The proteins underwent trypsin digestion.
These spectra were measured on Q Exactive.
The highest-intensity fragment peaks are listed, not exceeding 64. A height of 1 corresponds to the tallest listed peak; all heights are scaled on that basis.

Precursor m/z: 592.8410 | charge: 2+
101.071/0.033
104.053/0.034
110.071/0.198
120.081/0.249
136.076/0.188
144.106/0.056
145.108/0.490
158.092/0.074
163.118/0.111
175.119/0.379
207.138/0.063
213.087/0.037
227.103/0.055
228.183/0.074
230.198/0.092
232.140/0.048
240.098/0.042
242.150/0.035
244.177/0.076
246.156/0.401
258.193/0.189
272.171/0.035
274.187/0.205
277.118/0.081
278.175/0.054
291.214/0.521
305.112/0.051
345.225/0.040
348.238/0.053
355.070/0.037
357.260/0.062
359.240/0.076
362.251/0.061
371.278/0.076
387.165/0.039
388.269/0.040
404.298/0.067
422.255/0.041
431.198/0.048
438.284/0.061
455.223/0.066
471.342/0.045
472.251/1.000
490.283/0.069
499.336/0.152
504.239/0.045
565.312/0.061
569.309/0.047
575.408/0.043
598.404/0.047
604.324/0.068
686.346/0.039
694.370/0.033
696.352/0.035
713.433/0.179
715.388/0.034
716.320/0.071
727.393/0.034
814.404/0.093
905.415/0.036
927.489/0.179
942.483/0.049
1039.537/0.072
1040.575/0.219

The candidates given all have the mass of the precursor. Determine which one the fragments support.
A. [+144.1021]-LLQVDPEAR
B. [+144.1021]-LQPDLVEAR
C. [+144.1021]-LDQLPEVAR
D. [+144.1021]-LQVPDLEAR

[+144.1021]-LLQVDPEAR, listed as A. b and y ions matched to peaks: 11 for A, 4 for B, 5 for C and 4 for D.

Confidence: 99%
Fragment matches:
mz,ion
101.071,Imm-Q
145.108,cleaved tag
158.092,y1-NH3
175.119,y1
213.087,internal DP
227.103,internal PE
230.198,a1
242.150,internal LQ
246.156,y2
258.193,b1
371.278,b2
455.223,y4-NH3
471.342,a3
472.251,y4
499.336,b3
598.404,b4
686.346,y6
713.433,b5
814.404,y7
927.489,y8